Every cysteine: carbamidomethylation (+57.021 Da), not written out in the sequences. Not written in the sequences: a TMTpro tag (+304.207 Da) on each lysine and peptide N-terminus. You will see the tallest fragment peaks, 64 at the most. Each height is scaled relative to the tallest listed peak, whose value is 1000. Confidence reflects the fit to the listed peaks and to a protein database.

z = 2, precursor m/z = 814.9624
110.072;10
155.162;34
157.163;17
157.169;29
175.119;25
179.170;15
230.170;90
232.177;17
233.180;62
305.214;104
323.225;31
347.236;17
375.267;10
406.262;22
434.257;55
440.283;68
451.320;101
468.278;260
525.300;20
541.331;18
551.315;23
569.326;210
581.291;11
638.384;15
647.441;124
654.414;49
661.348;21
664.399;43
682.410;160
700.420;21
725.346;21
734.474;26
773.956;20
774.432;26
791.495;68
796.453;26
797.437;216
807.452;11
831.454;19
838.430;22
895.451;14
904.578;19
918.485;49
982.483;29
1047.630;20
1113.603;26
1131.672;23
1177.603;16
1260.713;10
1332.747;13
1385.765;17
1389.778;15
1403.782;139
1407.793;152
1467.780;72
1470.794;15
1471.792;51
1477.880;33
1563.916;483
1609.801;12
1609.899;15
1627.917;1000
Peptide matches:
* EM(+15.99)GSIGSPVK | strong
Modified residues: oxidation on M2
Molecular formula: C58[13C]14H123N13[15N]4O22S
Mass error: +0.1 ppm
Matched intensity: 17%
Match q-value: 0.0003
Protein: Protein disulfide-isomerase TMX3 (TMX3, A0A9F2Q3P5)
Residues: 70-79
Species: Python bivittatus
Observed mass: 1627.910 Da
Residues whose order the peaks leave open: G3-S4, P8-V9
Fragment annotation: tag ion (305.214) | a1 (406.262) | b1 (434.257) | y1 (451.320) | b2 (581.291) | y3 (647.441) | b4-CH4SO (661.348) | b4 (725.346) | y4 (734.474) | b5-CH4SO (774.432) | y5 (791.495) | b6-CH4SO (831.454) | b5 (838.430) | b6 (895.451) | y6 (904.578) | b7-CH4SO (918.485) | b7 (982.483) | y9-CH4SO (1131.672)

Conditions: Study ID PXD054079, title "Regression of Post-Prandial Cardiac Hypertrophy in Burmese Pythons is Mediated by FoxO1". Derived from Python bivittatus. The sample: material: heart ventricle tissue; mixed: pooled feeding timepoints (TMT multiplex). The protease here was trypsin. The instrument in this experiment was Q Exactive HF-X. These are deconvoluted peaks, so an ion of higher charge, the precursor included, can appear at its 1+ m/z.